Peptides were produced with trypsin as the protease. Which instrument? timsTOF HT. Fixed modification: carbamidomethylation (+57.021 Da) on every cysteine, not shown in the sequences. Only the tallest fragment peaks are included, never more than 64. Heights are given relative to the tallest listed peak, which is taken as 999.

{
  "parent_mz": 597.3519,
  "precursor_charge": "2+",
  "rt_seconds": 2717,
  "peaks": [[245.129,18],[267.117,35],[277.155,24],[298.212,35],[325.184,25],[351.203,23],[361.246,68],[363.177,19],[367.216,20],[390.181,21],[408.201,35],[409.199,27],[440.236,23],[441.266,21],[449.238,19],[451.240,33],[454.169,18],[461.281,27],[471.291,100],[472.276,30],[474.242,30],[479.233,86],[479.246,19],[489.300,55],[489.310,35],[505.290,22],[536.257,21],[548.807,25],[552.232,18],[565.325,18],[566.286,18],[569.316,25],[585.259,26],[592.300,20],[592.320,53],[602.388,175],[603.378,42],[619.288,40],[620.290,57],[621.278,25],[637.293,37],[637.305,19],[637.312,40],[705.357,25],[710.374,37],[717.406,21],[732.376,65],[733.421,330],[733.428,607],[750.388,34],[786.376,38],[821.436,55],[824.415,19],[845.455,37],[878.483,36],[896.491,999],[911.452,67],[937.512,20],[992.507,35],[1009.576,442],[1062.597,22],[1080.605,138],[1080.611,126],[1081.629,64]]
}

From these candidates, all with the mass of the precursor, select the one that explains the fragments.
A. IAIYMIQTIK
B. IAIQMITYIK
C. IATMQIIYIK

Choice A (IAIYMIQTIK).

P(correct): 99%
Annotated peaks:
m/z 361.246: y3
m/z 489.300: y4
m/z 602.388: y5
m/z 733.428: y6
m/z 367.216: y6++
m/z 896.491: y7
m/z 1009.576: y8
m/z 505.290: y8++
m/z 1080.611: y9
m/z 298.212: b3
m/z 461.281: b4
m/z 592.320: b5
m/z 471.291: y4-H2O
m/z 472.276: y4-NH3
m/z 878.483: y7-H2O
m/z 440.236: y7-NH3++
m/z 1062.597: y9-H2O
m/z 277.155: int(IY)
m/z 474.242: int(MIQT)
m/z 479.233: int(AIYM)
m/z 536.257: int(YMIQ)